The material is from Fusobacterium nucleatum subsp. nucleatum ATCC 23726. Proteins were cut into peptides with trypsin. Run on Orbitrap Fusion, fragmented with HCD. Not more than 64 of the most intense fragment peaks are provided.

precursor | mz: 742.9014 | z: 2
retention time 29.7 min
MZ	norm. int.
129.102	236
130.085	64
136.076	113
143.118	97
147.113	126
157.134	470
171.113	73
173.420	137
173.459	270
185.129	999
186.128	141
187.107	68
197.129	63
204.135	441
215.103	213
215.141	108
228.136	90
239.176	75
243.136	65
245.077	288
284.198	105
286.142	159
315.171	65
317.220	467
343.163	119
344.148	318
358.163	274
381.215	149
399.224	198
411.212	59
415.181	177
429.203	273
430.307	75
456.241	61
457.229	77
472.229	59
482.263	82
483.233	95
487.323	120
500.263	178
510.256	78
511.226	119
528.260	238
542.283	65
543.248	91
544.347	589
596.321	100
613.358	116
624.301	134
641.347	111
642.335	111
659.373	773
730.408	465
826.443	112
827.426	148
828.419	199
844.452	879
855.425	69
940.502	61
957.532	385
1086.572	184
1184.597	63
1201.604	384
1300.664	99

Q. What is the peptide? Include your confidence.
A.
1. LAVDEINAN(deam)GGILGK [very strong]

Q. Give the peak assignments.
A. y1-H2O (129.102), y1-NH3 (130.085), int. AV-CO (143.118), y1 (147.113), a2 (157.134), int. AV (171.113), b2 (185.129), y2-NH3 (187.107), y2 (204.135), int. VD (215.103), int. IN (228.136), int. DE (245.077), b3 (284.198), int. AVD (286.142), y3 (317.220), int. N(deam)GGI (343.163), int. VDE (344.148), int. DEI (358.163), b4-H2O (381.215), b4 (399.224), int. AVDE (415.181), y4 (430.307), int. VDEI (457.229), y5 (487.323), b5-H2O (510.256), b5 (528.260), y6 (544.347), a6 (613.358), b6 (641.347), y7-NH3 (642.335), y7 (659.373), y8 (730.408), b8 (826.443), y9-NH3 (827.426), y9 (844.452), y10-NH3 (940.502), y10 (957.532), y11 (1086.572), y12-NH3 (1184.597), y12 (1201.604), y13 (1300.664)

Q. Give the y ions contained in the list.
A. y1, y2, y3, y4, y5, y6, y7, y8, y9, y10, y11, y12 and y13.

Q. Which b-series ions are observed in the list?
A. b2, b3, b4, b5, b6 and b8.

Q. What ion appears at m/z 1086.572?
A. m/z 1086.572 = y11; the last 11 residues (EINANGGILGK), charge 1+.